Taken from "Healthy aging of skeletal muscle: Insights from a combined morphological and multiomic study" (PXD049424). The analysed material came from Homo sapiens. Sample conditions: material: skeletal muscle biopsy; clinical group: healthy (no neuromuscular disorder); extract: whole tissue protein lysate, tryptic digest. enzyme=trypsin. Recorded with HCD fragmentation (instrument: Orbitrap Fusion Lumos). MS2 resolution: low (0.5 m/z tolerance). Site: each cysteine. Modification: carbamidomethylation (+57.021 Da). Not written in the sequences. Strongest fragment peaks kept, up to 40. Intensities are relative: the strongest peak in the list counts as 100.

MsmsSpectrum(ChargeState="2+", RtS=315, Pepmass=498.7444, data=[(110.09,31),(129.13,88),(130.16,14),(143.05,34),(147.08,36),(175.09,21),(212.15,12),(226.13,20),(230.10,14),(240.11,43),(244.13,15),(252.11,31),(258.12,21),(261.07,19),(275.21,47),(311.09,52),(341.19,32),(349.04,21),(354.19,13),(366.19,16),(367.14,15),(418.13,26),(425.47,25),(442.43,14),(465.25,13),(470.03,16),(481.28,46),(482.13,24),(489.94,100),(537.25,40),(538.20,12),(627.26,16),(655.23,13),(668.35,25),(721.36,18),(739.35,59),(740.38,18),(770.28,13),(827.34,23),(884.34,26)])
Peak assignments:
ion	m/z
y1	147.08
y2	275.21
y4	537.25
y5	668.35
y6	739.35
b2	258.12
y1-H2O	129.13
y6-H2O	721.36
b2-H2O	240.11
b3-H2O	311.09
a2	230.10
precursor-H2O²⁺	489.94
y4 iso1	538.20
y6 iso1	740.38
Candidate sequences:
* EQAMFDKK (0.99)
Elemental formula: C43H69N11O14S | Source protein: Synemin (SYNM, O15061) | Measured neutral mass: 995.474 Da | Residues whose order the peaks leave open: E1-Q2, F5-D6